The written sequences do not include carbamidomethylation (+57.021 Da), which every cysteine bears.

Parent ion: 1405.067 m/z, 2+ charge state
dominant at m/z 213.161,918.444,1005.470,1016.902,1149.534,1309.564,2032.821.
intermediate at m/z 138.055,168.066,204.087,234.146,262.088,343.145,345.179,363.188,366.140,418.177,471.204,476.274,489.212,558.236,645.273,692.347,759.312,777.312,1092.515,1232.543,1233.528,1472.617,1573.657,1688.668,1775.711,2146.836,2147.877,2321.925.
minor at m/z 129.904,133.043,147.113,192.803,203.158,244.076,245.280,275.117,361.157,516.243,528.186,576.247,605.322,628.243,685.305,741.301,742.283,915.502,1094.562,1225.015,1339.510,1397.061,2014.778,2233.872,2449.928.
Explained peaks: {"y1": 147.113, "y2": 234.146, "y3": 363.188, "y4": 476.274, "y5": 605.322, "y6": 692.347, "y8": 918.444, "y9": 1005.470, "y10": 1092.515, "y11": 1149.534, "y12": 1309.564, "y13": 1472.617, "y14": 1573.657, "y15": 1688.668, "y16": 1775.711, "y18": 2032.821, "y18^2": 1016.902, "y19": 2146.836, "y20": 2233.872, "y23^2": 1225.015, "b2": 262.088, "b3": 361.157, "b4": 418.177, "b5": 489.212, "b6": 576.247, "b8": 777.312, "y3-H2O": 345.179, "y18-H2O": 2014.778, "b2-H2O": 244.076, "b3-H2O": 343.145, "b5-H2O": 471.204, "b6-H2O": 558.236, "b7-H2O": 645.273, "b8-H2O": 759.312, "a1": 133.043, "internal PESEIE": 685.305}
ID: CTVGASSNPCSDTYCGSSPESEIESK [high]
Modified residues: only the fixed ones
Matched intensity: 71%
Backbone bonds with an ion: 22 of 25
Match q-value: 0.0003
Precursor neutral mass: 2808.119 Da
Cleavage: one end was not made by the enzyme
Residues the ladder does not order: C1-T2, P9-C10, P19-E20

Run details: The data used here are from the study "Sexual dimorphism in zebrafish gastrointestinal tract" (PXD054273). Sample origin: Danio rerio. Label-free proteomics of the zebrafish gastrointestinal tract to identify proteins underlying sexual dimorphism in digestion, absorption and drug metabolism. Proteolysis: trypsin. Measured on Q Exactive HF (HCD).